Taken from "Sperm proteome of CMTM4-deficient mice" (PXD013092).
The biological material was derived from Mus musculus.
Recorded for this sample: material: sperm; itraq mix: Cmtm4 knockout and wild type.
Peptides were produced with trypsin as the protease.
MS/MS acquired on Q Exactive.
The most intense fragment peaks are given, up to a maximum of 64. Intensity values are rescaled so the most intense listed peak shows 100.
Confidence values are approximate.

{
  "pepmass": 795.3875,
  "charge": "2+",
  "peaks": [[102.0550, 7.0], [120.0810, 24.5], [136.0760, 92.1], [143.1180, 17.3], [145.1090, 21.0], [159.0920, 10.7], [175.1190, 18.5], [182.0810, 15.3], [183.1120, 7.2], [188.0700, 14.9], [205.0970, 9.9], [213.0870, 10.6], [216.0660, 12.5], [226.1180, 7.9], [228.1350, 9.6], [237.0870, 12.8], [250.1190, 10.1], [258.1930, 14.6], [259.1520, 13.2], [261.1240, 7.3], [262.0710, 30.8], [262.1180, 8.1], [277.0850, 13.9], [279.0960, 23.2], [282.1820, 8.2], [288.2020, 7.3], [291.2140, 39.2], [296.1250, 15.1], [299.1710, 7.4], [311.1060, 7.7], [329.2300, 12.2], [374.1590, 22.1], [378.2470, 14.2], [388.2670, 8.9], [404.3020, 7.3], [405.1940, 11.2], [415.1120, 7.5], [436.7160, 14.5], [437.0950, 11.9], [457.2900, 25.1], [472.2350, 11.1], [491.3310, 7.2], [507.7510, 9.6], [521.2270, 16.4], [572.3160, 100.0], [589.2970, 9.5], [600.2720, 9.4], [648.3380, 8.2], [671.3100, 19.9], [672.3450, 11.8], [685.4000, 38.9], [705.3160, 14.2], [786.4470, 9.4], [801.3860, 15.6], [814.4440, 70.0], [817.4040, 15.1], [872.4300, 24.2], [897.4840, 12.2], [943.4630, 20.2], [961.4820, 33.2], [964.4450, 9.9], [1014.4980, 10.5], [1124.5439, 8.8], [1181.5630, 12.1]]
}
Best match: (+144.10)-IAQDLEM(+15.99)YGINY (99%)
PTMs: an iTRAQ 4-plex tag on the N-terminus and oxidation on M7; Elemental formula: C68[13C]3H108N15[15N]O23S; Theoretical neutral mass: 1588.7565 Da; Precursor mass error: +2.5 ppm; Backbone bonds with an ion: 11 of 11; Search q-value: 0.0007; Protein match: Ezrin (Ezr, P26040); Protein positions: 194-205; Cleavage: one end was not made by the enzyme; Residues the ladder does not order: none
Peaks accounted for: 572.32: b4, 136.08: imm(Y), 814.44: b6, 685.40: b5, 961.48: b7, 457.29: b3, 279.10: y2-NH3, 145.11: intact tag, 943.46: b7-H2O, 182.08: y1, 296.13: y2, 258.19: b1, 277.09: EM(+15.99) internal, 897.48: b7-CH4SO, 329.23: b2, 1181.56: b9, 228.14: IN internal, 786.45: a6, 1124.54: b8, 311.11: M(+15.99)Y internal, 102.06: imm(E)